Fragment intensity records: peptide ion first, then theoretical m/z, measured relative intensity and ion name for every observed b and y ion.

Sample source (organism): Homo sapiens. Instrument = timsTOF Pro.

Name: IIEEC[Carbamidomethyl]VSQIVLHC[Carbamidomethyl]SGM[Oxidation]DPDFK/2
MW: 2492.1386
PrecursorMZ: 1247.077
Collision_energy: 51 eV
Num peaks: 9
294.181 51 y2
506.261 60 y4
621.288 100 y5
825.345 34 y7
959.450 62 b8
1072.407 32 y9
1072.534 59 b9
1421.619 12 y12
1534.703 16 y13

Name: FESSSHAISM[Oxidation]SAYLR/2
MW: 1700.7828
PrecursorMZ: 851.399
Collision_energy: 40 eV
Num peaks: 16
277.118 88 b2
364.150 56 b3
451.182 49 b4
451.266 58 y3
522.303 65 y4
609.336 61 y5
675.273 98 b6
746.310 100 b7
756.371 26 y6
843.403 52 y7
859.394 60 b8
946.427 59 b9
956.487 51 y8
1027.524 93 y9
1164.583 48 y10
1251.531 32 b12

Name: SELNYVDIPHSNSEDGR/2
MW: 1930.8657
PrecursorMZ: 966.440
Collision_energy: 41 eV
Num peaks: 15
232.140 43 y2
444.209 53 b4
563.242 62 y5
607.272 20 b5
677.285 68 y6
706.341 19 b6
764.317 41 y7
821.368 53 b7
901.376 38 y8
934.452 71 b8
998.429 100 y9
1031.504 39 b9
1111.513 70 y10
1168.563 10 b10
1226.540 53 y11

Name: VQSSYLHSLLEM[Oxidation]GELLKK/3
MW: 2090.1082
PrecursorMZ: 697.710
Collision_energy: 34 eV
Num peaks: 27
228.134 63 b2
275.208 57 y2
315.166 20 b3
388.292 10 y3
417.741 50 y7^2+
482.263 41 y8^2+
501.376 56 y4
508.264 35 b9^2+
538.805 44 y9^2+
565.262 47 b5
638.863 56 y11^2+
678.346 30 b6
687.440 42 y6
707.392 57 y12^2+
731.356 68 b13^2+
763.934 52 y13^2+
815.405 51 b7
834.475 47 y7
888.982 35 y15^2+
902.437 36 b8
932.498 100 y16^2+
963.518 40 y8
996.527 66 y17^2+
1015.521 8 b9
1076.602 40 y9
1189.686 32 y10
1276.718 32 y11

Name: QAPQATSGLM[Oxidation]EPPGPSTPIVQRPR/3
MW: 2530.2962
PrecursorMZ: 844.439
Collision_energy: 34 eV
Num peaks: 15
200.103 58 b2
297.156 56 b3
496.251 53 b5
575.838 94 y10^2+
604.349 71 y11^2+
652.875 61 y12^2+
701.402 62 y13^2+
839.441 100 y15^2+
924.493 52 y17^2+
968.009 60 y18^2+
1018.533 63 y19^2+
1054.052 37 y20^2+
1118.081 12 y21^2+
1166.608 39 y22^2+
1227.567 26 b12

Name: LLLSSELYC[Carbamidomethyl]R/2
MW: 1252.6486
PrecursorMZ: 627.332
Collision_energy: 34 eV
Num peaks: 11
227.175 31 b2
335.150 29 y2
340.259 43 b3
498.213 85 y3
611.297 68 y4
643.366 34 b6
740.340 50 y5
827.372 62 y6
914.404 100 y7
1027.488 70 y8
1140.572 14 y9